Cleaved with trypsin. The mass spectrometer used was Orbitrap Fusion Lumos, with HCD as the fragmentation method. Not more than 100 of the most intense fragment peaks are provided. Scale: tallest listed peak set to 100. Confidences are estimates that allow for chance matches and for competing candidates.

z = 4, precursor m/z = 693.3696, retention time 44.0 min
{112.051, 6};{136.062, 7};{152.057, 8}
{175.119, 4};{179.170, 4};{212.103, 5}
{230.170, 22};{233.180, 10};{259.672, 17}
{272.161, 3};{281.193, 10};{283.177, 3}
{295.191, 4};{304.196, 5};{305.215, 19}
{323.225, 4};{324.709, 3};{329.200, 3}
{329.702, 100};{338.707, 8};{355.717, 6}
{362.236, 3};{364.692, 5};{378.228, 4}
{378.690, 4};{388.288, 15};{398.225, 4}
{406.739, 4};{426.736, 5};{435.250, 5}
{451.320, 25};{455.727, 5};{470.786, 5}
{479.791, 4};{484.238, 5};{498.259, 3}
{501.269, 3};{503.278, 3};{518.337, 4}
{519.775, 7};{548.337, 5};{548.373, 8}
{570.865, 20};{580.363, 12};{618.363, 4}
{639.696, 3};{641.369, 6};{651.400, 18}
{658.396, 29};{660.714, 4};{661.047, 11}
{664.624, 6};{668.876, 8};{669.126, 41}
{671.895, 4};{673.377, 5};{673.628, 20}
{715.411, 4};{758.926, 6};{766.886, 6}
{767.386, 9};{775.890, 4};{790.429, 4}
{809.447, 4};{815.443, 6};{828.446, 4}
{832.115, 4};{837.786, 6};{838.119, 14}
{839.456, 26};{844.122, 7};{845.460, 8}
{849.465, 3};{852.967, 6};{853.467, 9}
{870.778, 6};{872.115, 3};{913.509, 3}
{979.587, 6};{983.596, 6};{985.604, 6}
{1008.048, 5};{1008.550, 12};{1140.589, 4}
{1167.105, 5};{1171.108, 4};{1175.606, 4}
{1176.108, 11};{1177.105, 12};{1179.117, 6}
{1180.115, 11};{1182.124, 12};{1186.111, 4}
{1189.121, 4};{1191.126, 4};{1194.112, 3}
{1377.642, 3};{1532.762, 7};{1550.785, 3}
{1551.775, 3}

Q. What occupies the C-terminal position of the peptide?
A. K (lysine).

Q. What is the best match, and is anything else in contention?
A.
1) [+304.2071]-GRAS[+79.9663]PGGVSTSSSDGK[+304.2071]AEK[+304.2071] | 0.99

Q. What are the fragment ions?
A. 212.103 -> int. PGG; 259.672 -> b(2)^2+; 295.191 -> b(3)^2+; 305.215 -> cleaved tag; 329.702 -> b(4)-98^2+; 362.236 -> b(1); 378.228 -> b(5)-98^2+; 378.690 -> b(4)^2+; 406.739 -> b(6)-98^2+; 435.250 -> b(7)-98^2+; 451.320 -> y(1); 455.727 -> b(6)^2+; 484.238 -> b(7)^2+; 518.337 -> b(2); 570.865 -> y(5)^2+; 580.363 -> y(2); 651.400 -> y(3); 658.396 -> b(4)-98; 668.876 -> parent-98^4+; 671.895 -> y(7)^2+; 715.411 -> y(8)^2+; 758.926 -> y(9)^2+; 766.886 -> b(14)-98^2+; 767.386 -> b(14)-98^2+ iso1; 809.447 -> y(10)^2+; 852.967 -> y(11)^2+; 853.467 -> y(11)^2+ iso1; 1008.048 -> y(15)^2+; 1532.762 -> b(14)-98

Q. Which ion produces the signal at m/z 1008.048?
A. The signal at m/z 1008.048 is annotated y(15)^2+: the last 15 residues (PGGVSTSSSDGKAEK), charge 2+.

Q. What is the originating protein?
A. Atrophin-1 (ATN1, P54259), residues 31 to 49.

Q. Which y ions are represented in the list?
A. y1, y2, y3, y5, y7, y8, y9, y10, y11 and y15.